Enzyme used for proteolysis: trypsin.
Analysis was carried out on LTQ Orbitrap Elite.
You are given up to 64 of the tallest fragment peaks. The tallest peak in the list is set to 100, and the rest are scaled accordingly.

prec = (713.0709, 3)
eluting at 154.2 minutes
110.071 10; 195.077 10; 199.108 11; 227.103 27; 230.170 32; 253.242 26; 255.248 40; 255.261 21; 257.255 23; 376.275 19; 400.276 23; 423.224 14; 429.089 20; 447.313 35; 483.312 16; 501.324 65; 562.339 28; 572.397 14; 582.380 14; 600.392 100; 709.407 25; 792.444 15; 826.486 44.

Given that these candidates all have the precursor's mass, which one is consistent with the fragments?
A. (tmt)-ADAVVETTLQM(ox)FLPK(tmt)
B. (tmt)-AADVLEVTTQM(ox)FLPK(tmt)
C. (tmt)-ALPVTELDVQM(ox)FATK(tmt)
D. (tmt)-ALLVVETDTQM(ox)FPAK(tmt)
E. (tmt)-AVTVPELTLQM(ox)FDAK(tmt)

Best fit: E

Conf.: secure, 99%
Ion assignments:
y_1: 376.275
y_2: 447.313
y_3: 562.339
y_4: 709.407
b_2: 400.276
b_3: 501.324
b_4: 600.392
b_6: 826.486
y_5-CH4SO: 792.444
b_3-H2O: 483.312
b_4-H2O: 582.380
a_4: 572.397
internal PE-CO: 199.108
internal PE: 227.103
whole tag: 230.170